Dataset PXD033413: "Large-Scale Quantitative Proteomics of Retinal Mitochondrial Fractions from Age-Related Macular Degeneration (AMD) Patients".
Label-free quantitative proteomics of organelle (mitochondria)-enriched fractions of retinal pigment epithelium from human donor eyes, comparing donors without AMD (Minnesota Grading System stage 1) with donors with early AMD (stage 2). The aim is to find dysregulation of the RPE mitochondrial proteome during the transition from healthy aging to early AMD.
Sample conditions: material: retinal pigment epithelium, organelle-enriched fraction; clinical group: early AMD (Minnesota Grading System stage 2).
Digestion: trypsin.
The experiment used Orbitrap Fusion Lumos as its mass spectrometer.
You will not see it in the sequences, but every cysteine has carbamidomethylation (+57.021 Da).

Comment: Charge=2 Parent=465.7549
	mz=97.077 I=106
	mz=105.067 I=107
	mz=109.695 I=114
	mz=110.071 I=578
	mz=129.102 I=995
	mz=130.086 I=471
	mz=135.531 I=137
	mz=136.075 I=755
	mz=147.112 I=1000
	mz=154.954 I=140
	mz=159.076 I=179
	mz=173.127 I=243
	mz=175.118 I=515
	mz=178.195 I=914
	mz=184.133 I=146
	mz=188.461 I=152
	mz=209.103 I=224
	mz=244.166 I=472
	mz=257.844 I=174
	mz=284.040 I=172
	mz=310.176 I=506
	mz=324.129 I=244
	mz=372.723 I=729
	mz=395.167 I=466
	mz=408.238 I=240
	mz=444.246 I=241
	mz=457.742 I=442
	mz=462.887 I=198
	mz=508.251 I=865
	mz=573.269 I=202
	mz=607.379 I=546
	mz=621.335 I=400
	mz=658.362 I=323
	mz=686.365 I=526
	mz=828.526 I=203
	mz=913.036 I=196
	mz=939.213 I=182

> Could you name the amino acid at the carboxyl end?
It is lysine (K).

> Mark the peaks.
- 147.112: y1 +K
- 310.176: y2 +Y
- 607.379: y5 +ALI
- 372.723: y6++ +H
- 408.238: y7++ +A
- 324.129: b3 +DAH
- 395.167: b4 +A
- 508.251: b5 +L
- 621.335: b6 +I
- 129.102: y1-H2O
- 130.086: y1-NH3
- 159.076: a2
- 209.103: internal-AH
- 110.071: imm(H)
- 136.075: imm(Y)

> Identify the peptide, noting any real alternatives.
DAHALIYK
Confidence: firm, 99%

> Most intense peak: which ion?
For m/z 147.112, the assignment is y1: the last residue (K), charge 1+.

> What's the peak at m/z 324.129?
Ion: b3. m/z: 324.129. Corresponds to the first 3 residues (DAH), charge 1+.